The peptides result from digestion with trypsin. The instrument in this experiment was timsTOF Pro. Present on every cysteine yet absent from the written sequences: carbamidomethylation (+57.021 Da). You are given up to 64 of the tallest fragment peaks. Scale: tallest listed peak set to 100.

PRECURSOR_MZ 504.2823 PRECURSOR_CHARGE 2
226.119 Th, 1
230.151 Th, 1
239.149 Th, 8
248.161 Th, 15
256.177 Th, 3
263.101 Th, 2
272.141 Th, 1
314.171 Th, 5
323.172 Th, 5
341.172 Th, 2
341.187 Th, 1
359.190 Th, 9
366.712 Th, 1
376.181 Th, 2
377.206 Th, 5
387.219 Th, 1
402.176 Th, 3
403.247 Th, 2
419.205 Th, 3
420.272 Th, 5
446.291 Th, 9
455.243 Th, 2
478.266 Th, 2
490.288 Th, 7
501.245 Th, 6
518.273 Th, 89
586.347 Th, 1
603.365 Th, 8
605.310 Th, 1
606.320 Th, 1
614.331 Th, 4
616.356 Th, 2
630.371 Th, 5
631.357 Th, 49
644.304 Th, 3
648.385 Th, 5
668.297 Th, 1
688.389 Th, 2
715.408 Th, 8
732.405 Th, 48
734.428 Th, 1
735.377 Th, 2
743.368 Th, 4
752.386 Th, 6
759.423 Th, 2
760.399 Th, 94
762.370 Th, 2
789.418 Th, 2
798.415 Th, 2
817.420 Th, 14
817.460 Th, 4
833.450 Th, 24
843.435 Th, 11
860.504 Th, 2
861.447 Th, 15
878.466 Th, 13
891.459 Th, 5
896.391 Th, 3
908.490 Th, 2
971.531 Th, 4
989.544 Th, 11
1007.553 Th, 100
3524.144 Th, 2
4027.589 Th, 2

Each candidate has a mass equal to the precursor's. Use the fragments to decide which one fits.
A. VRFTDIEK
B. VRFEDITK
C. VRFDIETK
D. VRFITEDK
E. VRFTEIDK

C - VRFDIETK. Ion matches (b and y): 8 for A, 8 for B, 12 for C, 6 for D and 6 for E.

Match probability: 99%
Identified fragments:
* 1007.553 = precursor
* 760.399 = b6
* 518.273 = b4
* 631.357 = b5
* 732.405 = a6
* 833.450 = a7
* 861.447 = b7
* 248.161 = y2
* 843.435 = b7-H2O
* 359.190 = y3-H2O
* 603.365 = a5
* 239.149 = b2-NH3
* 490.288 = y4
* 501.245 = b4-NH3
* 752.386 = y6
* 377.206 = y3
* 891.459 = y7-NH3
* 743.368 = b6-NH3
* 614.331 = b5-NH3
* 419.205 = int RFD
* 256.177 = b2
* 908.490 = y7
* 403.247 = b3
* 263.101 = int FD
* 230.151 = y2-H2O
* 605.310 = y5